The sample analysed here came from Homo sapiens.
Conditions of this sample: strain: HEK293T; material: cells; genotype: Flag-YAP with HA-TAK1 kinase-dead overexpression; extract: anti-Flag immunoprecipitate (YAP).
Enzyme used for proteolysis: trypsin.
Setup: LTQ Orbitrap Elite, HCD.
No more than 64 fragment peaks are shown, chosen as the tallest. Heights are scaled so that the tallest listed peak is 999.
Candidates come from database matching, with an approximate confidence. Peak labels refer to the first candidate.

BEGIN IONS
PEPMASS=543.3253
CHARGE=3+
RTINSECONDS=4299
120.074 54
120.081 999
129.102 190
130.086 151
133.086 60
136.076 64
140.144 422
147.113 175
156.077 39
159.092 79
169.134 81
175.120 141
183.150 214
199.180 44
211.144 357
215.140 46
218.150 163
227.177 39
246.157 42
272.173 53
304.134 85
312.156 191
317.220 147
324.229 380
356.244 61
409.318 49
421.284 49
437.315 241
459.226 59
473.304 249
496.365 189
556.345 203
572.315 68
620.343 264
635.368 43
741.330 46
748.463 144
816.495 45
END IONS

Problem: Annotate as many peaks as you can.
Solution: 120.08 -> imm F, 129.10 -> y1-H2O, 130.09 -> y1-NH3, 147.11 -> y1, 183.15 -> a2, 199.18 -> int. LL-CO, 211.14 -> b2, 218.15 -> y2, 227.18 -> int. LL, 304.13 -> int. M[Oxidation]GV, 312.16 -> int. PVD, 317.22 -> y3, 324.23 -> b3, 409.32 -> a4, 421.28 -> int. PLLP, 437.32 -> b4, 459.23 -> int. PVDF, 473.30 -> y5, 556.35 -> y6-CH4SO, 620.34 -> y6, 748.46 -> b7, 816.50 -> y8-CH4SO

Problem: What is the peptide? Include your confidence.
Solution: LPLLPVDFLM[Oxidation]GVVAK
Certainty: very high

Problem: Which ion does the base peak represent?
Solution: The identity of the m/z 120.081 peak is imm F: the immonium ion of phenylalanine.

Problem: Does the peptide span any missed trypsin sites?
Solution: None present.

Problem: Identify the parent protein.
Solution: Kelch-like protein 8 (KLHL8, Q9P2G9), residues 258 to 272.

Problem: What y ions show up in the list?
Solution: y1, y2, y3, y5 and y6.